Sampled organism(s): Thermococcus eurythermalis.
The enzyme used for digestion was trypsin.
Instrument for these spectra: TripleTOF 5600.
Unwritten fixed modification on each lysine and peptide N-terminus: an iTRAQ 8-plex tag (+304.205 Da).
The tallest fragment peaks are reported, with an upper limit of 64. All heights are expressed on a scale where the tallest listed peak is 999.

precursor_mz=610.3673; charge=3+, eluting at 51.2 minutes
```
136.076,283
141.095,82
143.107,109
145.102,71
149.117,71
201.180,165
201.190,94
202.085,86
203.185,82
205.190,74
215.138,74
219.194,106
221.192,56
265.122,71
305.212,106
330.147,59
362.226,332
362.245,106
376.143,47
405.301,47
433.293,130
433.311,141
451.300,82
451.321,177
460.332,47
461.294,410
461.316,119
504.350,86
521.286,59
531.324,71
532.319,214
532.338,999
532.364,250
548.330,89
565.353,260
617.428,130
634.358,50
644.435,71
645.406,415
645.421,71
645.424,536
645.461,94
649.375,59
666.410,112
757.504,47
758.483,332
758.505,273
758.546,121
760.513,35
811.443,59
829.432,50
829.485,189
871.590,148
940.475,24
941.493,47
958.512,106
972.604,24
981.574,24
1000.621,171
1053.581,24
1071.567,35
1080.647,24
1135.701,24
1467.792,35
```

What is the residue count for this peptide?
A total of 11 residues.

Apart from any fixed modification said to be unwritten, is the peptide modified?
Negative.

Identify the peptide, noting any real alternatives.
GVAILLEYTNK
Est. probability: 99%
Alternative assignments: none in contention

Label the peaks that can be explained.
532.338 (b3), 645.424 (b4), 461.294 (b2), 362.226 (b1), 136.076 (Imm-Y), 758.505 (b5), 565.353 (y2), 829.485 (y4), 451.321 (y1), 1000.621 (b7), 871.590 (b6), 433.311 (a2), 617.428 (a4), 666.410 (y3), 305.212 (whole tag), 958.512 (y5), 548.330 (y2-NH3), 504.350 (a3), 265.122 (internal YT), 649.375 (y8++), 811.443 (y4-H2O), 941.493 (y5-NH3), 1071.567 (y6), 940.475 (y5-H2O), 1053.581 (y6-H2O)

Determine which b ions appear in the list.
b1, b2, b3, b4, b5, b6 and b7.

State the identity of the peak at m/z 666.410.
The signal at m/z 666.410 corresponds to y3, namely the last 3 residues (TNK), charge 1+.

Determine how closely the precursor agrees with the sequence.
The mass error is -6.5 ppm, as the calculated m/z is 610.3713.

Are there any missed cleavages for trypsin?
None.